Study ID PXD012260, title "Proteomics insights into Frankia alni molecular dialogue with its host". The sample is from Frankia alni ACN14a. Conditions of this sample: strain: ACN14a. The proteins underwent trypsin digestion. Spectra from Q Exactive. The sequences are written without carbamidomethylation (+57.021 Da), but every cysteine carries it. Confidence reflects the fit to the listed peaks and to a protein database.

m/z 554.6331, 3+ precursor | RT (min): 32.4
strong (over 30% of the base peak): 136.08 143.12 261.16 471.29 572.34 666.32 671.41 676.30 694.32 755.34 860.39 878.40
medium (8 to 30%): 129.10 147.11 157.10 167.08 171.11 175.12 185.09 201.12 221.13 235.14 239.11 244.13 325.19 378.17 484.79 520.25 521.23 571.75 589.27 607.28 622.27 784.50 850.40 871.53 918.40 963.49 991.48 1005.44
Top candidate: RYAESSPSIVTPLNK
Confidence: 0.99
Mods: none
Chemical formula: C73H120N20O24
Calculated monoisotopic mass: 1660.8784 Da
Species: Frankia alni
Marked peaks: [(471.29, "y4"), (694.32, "b6"), (572.34, "y5"), (860.39, "b8-H2O"), (878.40, "b8"), (671.41, "y6"), (666.32, "a6"), (261.16, "y2"), (676.30, "b6-H2O"), (136.08, "immonium Y"), (129.10, "y1-H2O"), (871.53, "y8"), (991.48, "b9"), (607.28, "b5"), (520.25, "b4"), (589.27, "b5-H2O"), (185.09, "internal SP"), (963.49, "a9"), (784.50, "y7"), (167.08, "internal SP-H2O"), (325.19, "internal PLN"), (850.40, "a8"), (484.79, "y9++"), (201.12, "internal SI"), (147.11, "y1"), (244.13, "y2-NH3"), (157.10, "internal SP-CO")]